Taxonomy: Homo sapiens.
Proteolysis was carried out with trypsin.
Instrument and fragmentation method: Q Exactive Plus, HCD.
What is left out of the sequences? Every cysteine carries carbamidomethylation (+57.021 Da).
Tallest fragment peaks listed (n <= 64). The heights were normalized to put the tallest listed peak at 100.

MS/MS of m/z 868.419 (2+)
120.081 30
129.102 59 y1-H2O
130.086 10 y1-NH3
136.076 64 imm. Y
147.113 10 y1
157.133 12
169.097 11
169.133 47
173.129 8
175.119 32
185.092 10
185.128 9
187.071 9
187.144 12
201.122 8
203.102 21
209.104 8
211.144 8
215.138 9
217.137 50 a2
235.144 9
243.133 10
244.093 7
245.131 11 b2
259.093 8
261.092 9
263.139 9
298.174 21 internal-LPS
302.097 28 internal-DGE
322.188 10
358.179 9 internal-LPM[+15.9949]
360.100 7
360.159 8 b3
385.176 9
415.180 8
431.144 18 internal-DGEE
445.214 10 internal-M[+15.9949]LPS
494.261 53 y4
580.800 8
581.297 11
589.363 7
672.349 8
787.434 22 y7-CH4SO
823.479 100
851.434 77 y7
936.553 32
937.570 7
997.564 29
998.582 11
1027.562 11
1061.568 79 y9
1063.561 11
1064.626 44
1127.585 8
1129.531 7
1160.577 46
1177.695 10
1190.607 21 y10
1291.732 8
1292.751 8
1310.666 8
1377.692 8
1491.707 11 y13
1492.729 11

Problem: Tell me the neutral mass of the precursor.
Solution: 1734.823 Da [(m/z − 1.00728) × 2].

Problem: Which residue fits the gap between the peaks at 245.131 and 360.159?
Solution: The interval measures 115.028 and matches aspartate (D), residue mass 115.027.

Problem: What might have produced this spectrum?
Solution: LMDGEEPLPM[+15.9949]LPSYK (confidence 0.99)

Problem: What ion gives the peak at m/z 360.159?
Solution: m/z 360.159: b3, the first 3 residues (LMD), charge 1+.